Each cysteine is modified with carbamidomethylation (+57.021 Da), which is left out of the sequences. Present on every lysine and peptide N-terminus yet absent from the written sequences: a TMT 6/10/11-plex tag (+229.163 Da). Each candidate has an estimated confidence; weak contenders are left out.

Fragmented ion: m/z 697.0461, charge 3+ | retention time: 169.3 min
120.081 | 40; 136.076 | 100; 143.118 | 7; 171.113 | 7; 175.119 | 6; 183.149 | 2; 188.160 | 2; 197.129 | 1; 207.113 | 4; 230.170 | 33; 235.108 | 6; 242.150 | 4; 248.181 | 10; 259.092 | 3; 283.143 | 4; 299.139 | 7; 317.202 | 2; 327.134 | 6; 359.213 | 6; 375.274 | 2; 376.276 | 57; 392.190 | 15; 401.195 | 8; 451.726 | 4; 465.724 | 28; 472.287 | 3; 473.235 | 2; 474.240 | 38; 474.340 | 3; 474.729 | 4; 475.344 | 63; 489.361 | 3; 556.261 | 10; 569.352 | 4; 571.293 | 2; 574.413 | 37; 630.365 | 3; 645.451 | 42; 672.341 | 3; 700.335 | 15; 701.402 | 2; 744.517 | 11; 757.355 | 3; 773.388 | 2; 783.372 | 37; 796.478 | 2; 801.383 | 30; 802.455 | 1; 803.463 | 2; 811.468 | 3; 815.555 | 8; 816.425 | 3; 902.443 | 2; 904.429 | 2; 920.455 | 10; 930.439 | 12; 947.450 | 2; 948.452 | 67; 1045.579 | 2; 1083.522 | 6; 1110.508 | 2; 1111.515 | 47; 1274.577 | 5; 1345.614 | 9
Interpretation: EDPQ[+0.9840]TFYYAVAVVK
Probability correct: 99%
Other candidates: none
Elemental formula: C93[13C]8H151N17[15N]2O28 | Precursor mass error: -1.0 ppm | Explained intensity: 83% | Bonds covered: 13 of 13 | Source protein: Serotransferrin (TF, P02787) | Protein positions: 108-121 | Taxon: Homo sapiens | Measured neutral mass: 2088.116 Da
Labelled peaks:
- imm(F), 120.081
- imm(Y), 136.076
- int AV-CO, 143.118
- int AV, 171.113
- int YA-CO, 207.113
- whole tag, 230.170
- int YA, 235.108
- int AVA, 242.150
- int YY-CO, 299.139
- int YY, 327.134
- b1+, 359.213
- y1+, 376.276
- b2+, 474.240
- y2+, 475.344
- b3+, 571.293
- y3+, 574.413
- y4+, 645.451
- a4+, 672.341
- b4+, 700.335
- y5+, 744.517
- a5+, 773.388
- b5-H2O+, 783.372
- b5+, 801.383
- y6+, 815.555
- a6+, 920.455
- b6-H2O+, 930.439
- b6+, 948.452
- a7+, 1083.522
- b7+, 1111.515
- b8+, 1274.577
- b9+, 1345.614

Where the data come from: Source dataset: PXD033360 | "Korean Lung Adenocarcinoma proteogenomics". Species: Homo sapiens. Experimental condition: material: lung tissue; clinical group: never-smoker lung adenocarcinoma without EGFR or ALK alteration; extract: tryptic peptides, high-pH reversed-phase fraction, global proteome; fraction: 14. Proteolysis: trypsin. Instrument used: Q Exactive. Fragmentation used: HCD.